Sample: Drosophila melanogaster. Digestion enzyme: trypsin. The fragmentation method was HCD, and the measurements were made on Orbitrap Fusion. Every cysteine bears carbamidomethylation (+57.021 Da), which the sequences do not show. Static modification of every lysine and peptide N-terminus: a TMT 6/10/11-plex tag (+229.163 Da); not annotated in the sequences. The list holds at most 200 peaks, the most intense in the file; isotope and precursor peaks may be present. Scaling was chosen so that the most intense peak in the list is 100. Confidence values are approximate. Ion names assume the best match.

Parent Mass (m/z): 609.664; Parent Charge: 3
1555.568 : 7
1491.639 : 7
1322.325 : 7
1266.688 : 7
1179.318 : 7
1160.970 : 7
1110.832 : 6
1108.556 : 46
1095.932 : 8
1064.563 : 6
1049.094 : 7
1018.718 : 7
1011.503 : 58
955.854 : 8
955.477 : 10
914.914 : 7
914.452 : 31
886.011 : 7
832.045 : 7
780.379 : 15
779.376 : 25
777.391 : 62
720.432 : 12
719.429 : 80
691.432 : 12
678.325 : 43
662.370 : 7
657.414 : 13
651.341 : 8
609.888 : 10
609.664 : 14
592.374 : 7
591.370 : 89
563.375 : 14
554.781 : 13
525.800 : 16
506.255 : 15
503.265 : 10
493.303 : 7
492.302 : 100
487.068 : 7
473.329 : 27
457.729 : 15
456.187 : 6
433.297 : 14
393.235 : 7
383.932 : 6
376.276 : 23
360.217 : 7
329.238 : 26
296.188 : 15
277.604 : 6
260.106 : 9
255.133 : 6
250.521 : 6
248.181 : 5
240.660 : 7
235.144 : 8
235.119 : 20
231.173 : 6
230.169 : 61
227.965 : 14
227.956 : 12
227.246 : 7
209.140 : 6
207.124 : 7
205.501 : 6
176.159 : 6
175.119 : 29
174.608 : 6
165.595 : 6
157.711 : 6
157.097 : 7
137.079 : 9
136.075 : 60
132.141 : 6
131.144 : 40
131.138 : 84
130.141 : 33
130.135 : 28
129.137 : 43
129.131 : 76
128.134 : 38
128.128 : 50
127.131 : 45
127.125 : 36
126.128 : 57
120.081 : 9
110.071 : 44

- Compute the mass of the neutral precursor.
  1825.970 Da, calculated as (m/z − 1.00728) × 3.

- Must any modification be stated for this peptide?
  No, nothing to report.

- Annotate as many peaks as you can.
  imm H = 110.071; reporter = 126.128; reporter = 127.125; reporter = 127.131; reporter = 128.128; reporter = 128.134; reporter = 129.131; reporter = 129.137; reporter = 130.135; reporter = 130.141; reporter = 131.138; reporter = 131.144; reporter M+1 = 132.141; imm Y = 136.075; imm Y M+1 = 137.079; y(1) = 175.119; int. PH-CO = 207.124; tag ion = 230.169; tag ion M+1 = 231.173; int. PH = 235.119; int. VC = 260.106; b(1) = 329.238; y(7)^2 = 457.729; b(2) = 492.302; b(2) M+1 = 493.303; y(8)^2 = 506.255; b(7)^2 = 525.800; y(9)^2 = 554.781; a(3) = 563.375; b(3) = 591.370; b(3) M+1 = 592.374; precursor^3 = 609.664; y(5) = 678.325; a(4) = 691.432; b(4) = 719.429; b(4) M+1 = 720.432; y(6) = 777.391; y(7) = 914.452; y(8) = 1011.503; y(9) = 1108.556

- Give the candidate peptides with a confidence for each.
  VYVQPPHVCLTER
Assignment confidence: 0.99

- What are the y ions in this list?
  y1, y5, y6, y7, y8 and y9.

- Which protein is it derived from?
  SP1173 (SP1173, Q9NGV3), residues 247 to 259.

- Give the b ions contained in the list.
  b1, b2, b3, b4 and b7.

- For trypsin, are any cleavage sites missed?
  Missed sites: 0.